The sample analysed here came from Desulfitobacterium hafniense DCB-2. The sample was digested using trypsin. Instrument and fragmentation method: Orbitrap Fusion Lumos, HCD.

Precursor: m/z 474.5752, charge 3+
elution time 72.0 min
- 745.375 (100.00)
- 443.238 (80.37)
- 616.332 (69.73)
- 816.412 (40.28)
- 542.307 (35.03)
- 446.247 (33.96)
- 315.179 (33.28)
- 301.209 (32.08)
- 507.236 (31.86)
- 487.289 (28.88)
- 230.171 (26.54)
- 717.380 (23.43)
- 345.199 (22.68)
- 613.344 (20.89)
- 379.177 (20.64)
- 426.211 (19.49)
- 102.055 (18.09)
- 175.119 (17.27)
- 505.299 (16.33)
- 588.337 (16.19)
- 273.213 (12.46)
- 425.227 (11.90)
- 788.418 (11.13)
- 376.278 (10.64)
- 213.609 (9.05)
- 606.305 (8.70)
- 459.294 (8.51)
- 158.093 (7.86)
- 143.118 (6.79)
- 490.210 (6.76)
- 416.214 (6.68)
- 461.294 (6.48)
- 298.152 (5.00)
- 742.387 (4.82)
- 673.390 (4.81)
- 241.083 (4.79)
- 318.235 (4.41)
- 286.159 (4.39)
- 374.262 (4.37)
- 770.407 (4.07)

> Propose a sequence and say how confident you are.
[TMT6plex]-AWEEAVQGM[Oxidation]R
P(correct): 0.99

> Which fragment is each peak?
175.12 y1 +R; 379.18 y3 +GM[Oxidation]; 507.24 y4 +Q; 606.31 y5 +V; 301.21 b1 +[TMT6plex]-A; 487.29 b2 +W; 616.33 b3 +E; 745.38 b4 +E; 816.41 b5 +A; 158.09 y1-NH3; 315.18 y3-CH4SO; 443.24 y4-CH4SO; 490.21 y4-NH3; 542.31 y5-CH4SO; 613.34 y6-CH4SO; 742.39 y7-CH4SO; 273.21 a1; 459.29 a2; 588.34 a3; 717.38 a4; 788.42 a5; 102.06 immonium E; 230.17 cleaved tag

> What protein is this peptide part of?
Radical SAM domain protein (Dhaf_3350, B8G2L8), residues 123 to 132.